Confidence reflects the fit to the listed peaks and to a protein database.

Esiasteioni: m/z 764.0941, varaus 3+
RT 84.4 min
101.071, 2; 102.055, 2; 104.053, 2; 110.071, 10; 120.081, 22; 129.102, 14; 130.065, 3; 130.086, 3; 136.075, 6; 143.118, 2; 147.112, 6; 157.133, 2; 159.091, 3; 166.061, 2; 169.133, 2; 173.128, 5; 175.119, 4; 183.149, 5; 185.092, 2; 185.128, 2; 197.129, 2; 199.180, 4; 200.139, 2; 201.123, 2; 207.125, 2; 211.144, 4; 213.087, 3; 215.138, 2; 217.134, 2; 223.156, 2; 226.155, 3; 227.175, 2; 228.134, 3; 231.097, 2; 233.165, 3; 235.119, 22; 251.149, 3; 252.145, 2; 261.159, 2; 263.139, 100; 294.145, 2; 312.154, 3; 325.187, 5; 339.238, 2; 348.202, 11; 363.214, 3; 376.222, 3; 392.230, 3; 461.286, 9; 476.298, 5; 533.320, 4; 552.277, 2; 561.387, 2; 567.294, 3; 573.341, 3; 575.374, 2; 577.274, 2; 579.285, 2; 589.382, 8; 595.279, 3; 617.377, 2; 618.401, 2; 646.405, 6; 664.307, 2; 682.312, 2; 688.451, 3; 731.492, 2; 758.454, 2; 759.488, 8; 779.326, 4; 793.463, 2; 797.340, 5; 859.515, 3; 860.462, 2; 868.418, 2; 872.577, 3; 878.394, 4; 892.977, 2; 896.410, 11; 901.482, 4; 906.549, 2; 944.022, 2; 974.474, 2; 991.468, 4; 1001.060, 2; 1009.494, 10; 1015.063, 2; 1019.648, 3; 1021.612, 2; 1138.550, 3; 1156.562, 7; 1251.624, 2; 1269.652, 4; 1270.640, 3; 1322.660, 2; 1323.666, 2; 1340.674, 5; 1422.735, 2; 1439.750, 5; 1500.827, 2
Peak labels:
101.071	imm(Q)
102.055	a1
110.071	imm(H)
120.081	imm(F)
157.133	LA-CO internal
173.128	TV-CO internal
183.149	IP-CO internal
185.128	LA internal
199.180	II-CO internal
200.139	VQ-CO internal
201.123	TV internal
207.125	PH-CO internal
211.144	IP internal
213.087	b2-H2O
223.156	HI-CO internal
226.155	KP internal
227.175	II internal
228.134	VQ internal
231.097	b2
233.165	LF-CO internal
235.119	PH internal
251.149	HI internal
261.159	LF internal
263.139	y2
312.154	b3-H2O
348.202	PHI internal
363.214	KPH internal
376.222	y3
461.286	PHII internal
476.298	KPHI internal
577.274	b5-H2O
595.279	b5
664.307	b6-H2O
682.312	b6
779.326	b7-H2O
797.340	b7
868.418	a8
878.394	b8-H2O
896.410	b8
901.482	b16^2+
1009.494	b9
1021.612	y9
1138.550	b10-H2O
1156.562	b10
1251.624	b11-H2O
1269.652	b11
1322.660	b12-H2O
1323.666	b12-NH3
1340.674	b12
1422.735	b13-NH3
1439.750	b13
Peptide candidates:
- ETVQHSDVLFLAVKPHIIPF - firm
Formula: C109H168N26O28; Calculated monoisotopic mass: 2289.2521 Da; Explained intensity: 69%; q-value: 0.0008

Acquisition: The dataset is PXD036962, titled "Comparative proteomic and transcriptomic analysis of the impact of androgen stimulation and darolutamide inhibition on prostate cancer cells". Taxon: Homo sapiens. The sample: strain: VCaP; material: prostate cancer cell line. Proteins were subjected to digestion with trypsin. The instrument was Q Exactive Plus, and the fragmentation method was HCD.